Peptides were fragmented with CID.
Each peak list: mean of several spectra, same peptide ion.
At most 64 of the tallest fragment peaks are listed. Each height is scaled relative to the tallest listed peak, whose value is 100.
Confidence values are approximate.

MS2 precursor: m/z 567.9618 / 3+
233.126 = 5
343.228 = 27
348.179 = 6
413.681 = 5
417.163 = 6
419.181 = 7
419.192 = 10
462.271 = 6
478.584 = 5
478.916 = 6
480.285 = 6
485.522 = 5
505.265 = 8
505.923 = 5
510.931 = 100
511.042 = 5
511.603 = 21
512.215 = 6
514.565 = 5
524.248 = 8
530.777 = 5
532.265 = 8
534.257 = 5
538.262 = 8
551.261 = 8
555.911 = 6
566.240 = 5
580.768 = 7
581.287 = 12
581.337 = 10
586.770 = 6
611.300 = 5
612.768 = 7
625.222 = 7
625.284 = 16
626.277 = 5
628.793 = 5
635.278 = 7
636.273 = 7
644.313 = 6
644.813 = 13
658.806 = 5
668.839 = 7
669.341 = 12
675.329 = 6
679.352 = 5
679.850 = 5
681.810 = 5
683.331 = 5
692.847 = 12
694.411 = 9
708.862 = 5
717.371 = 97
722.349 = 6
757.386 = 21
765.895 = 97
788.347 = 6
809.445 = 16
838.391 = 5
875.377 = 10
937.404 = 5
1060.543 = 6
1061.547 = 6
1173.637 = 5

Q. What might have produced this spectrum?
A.
1) GNPPYLNHDLTHPVK: 99%

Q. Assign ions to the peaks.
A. y13+++ 510.93, y12++ 717.37, y13++ 765.90, y3 343.23, y13-NH3++ 757.39, y7 809.45, b6-NH3 625.28, y5 581.34, y6 694.41, y11++ 668.84, internal PPYLNH 722.35, y12+++ M+1 478.92, y4 480.29, y4-H2O 462.27, y9 M+1 1061.55, b5-NH3 512.22, y9 1060.54, y12+++ 478.58, y10 1173.64, y9++ 530.78, y12-NH3++ 708.86